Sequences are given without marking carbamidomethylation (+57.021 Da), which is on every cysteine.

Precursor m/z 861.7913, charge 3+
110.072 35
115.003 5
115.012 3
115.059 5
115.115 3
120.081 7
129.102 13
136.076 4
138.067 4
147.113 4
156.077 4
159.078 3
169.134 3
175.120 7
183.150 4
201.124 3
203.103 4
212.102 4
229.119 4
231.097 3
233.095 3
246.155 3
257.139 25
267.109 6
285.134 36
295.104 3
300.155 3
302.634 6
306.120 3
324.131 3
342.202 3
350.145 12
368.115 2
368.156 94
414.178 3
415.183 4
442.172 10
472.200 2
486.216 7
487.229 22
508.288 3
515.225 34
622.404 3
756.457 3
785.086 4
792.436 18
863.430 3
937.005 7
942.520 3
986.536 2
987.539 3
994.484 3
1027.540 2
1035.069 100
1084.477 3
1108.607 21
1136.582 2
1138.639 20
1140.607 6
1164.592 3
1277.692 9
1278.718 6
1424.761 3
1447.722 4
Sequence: TEHFPVGVLRPGWLSDGGAVYLGR, 90%
Modified residues: none; Chemical formula: C119H179N33O32; Calculated mass: 2582.3394 Da; Intensity explained: 72%; Source protein: Uncharacterized protein (LOC100838952, I1GUK7); Location: 104-127; Species: Brachypodium distachyon; Neutral mass: 2582.352 Da
Peak labels: 175.120 [y1+ +R]; 508.288 [y4+ +YLG]; 792.436 [y8+]; 994.484 [y10+ +SD]; 1447.722 [y14+]; 937.005 [y18++]; 986.536 [y19++ +V]; 1035.069 [y20++ +P]; 1108.607 [y21++ +F]; 785.086 [y22+++ +H]; 231.097 [b2+ +TE]; 368.156 [b3+ +H]; 515.225 [b4+ +F]; 350.145 [b3-H2O+]; 203.103 [a2+]; 487.229 [a4+]; 201.124 [int. LS]; 257.139 [int. HF-CO]; 267.109 [int. EH]; 285.134 [int. HF]; 414.178 [int. EHF]; 622.404 [int. PVGVLR]; 110.072 [H immonium]; 120.081 [F immonium]; 136.076 [Y immonium]

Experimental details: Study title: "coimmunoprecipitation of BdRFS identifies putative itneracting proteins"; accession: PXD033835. The sample comes from Brachypodium distachyon. Recorded for this sample: material: leaf; health: healthy; extract: co-immunoprecipitation eluate, in-gel trypsin digest. Digestion of the proteins employed trypsin. The spectra come from Q Exactive HF, and fragmentation was by HCD.